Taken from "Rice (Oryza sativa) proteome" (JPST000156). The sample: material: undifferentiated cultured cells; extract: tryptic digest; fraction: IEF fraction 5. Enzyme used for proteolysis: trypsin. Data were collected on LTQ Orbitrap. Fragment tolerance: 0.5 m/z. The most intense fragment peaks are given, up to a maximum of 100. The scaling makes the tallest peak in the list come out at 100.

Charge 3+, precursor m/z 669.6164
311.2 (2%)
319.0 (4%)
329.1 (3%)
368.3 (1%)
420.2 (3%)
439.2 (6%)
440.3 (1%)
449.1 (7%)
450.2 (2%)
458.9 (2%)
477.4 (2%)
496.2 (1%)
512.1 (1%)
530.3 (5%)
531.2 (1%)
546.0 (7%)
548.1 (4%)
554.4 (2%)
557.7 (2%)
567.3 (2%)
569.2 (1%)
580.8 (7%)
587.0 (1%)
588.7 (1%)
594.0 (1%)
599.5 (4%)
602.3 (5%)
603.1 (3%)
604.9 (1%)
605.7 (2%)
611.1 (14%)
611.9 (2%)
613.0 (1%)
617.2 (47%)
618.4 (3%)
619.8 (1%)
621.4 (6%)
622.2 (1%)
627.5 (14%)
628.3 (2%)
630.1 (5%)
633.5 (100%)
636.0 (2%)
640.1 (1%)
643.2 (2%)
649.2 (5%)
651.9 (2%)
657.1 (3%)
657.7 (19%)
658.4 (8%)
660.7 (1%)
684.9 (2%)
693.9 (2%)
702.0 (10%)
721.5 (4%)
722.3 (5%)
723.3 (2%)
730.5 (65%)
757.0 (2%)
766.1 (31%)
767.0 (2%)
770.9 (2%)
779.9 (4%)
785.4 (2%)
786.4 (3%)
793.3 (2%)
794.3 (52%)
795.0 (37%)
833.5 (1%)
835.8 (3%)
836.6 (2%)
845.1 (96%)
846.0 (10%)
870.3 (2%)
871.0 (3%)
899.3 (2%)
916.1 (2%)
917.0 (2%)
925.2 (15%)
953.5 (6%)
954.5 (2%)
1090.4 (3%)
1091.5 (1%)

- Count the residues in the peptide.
  The peptide is 20 residues long.

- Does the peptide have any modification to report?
  Yes, it has carbamidomethylation on C3, carbamidomethylation on C12 and carbamidomethylation on C17.

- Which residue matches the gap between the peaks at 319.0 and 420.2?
  It works out to 101.2, which fits threonine (T) (residue mass 101.0).

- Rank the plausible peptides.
  #1 TGC[+57.0215]TGAGAQLHC[+57.0215]ATGDC[+57.0215]GGR, 99%

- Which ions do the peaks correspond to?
  319.0 b3
420.2 b4
546.0 y10²⁺
602.3 y11²⁺
611.1 y18-H2O³⁺
617.2 y18³⁺
621.4 y6
622.2 y6 isotope
643.2 b13²⁺
657.7 y12-H2O²⁺ or y12-NH3²⁺
658.4 b8-H2O
702.0 y13²⁺
730.5 y14²⁺
766.1 y15²⁺
779.9 b16²⁺
786.4 b9-H2O
793.3 y8
794.3 y16²⁺
845.1 y17²⁺
925.2 y18²⁺
1090.4 y10
1091.5 y10 isotope

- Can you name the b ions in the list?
  b3, b4, b13 and b16.

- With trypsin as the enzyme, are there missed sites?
  The peptide contains none.

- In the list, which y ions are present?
  y6, y8, y10, y11, y13, y14, y15, y16, y17 and y18.

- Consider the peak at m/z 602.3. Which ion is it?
  The peak at m/z 602.3 is y11²⁺: the last 11 residues (LHCATGDCGGR), charge 2+.